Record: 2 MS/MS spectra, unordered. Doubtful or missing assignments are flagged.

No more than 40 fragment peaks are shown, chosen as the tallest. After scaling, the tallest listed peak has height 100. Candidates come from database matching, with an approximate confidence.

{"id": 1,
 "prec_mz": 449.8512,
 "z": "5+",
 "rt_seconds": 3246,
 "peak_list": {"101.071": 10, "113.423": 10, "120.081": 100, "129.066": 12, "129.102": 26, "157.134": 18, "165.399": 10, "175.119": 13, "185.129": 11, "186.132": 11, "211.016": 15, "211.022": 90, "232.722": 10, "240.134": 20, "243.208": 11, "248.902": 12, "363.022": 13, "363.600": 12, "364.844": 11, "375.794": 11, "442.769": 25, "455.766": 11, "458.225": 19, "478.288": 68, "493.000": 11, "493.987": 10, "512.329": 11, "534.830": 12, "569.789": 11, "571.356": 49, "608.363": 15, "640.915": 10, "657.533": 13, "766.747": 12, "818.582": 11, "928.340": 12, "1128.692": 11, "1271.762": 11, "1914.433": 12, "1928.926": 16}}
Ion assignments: imm F at 120.081; y9(2+) at 478.288; y5 at 571.356; y8(2+) at 442.769; b5 at 458.225; a2 at 157.134; y11(2+) at 608.363; y1 at 175.119; y10(2+) at 534.830; AG internal at 129.066; b2 at 185.129; imm Q at 101.071
Top hit: AIDSAVEELTFIAGQKPVVTR isolated at M+1
Estimated probability: 0.90
Chemical formula: C100H166N26O32
Matched intensity: 45%
Organism: Bacillus subtilis
Stretches of unproven order: A1-I2, D3-A5, V6-T10, G14-K16, P17-T20

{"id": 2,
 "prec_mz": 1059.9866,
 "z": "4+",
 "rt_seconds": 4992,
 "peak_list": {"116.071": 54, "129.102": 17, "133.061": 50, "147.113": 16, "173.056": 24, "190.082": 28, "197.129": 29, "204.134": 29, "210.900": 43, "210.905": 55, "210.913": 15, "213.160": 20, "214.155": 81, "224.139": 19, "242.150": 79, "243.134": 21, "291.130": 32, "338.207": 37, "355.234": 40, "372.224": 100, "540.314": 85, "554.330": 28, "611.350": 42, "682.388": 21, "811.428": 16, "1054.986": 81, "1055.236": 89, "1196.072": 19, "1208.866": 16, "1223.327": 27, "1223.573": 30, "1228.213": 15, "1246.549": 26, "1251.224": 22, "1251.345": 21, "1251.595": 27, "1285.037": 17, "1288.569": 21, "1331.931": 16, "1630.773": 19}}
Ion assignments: y4 at 372.224; precursor-H2O(4+) at 1055.236; y6 at 540.314; a2 at 214.155; b2 at 242.150; y7 at 611.350; b3 at 355.234; b3-NH3 at 338.207; y2 at 204.134; LE internal at 243.134; b2-H2O at 224.139; y1-H2O at 129.102; y1 at 147.113
Top hit: QLLEAESEDAIIDIINQHDKDDDEEEEEEETAPAPAGK isolated at M+1
Estimated probability: 0.55
Competing matches: none of these [0.45]

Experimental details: The material is from Bacillus subtilis subsp. subtilis str. 168. The protein sample was treated with trypsin for digestion. MS used: Q Exactive HF.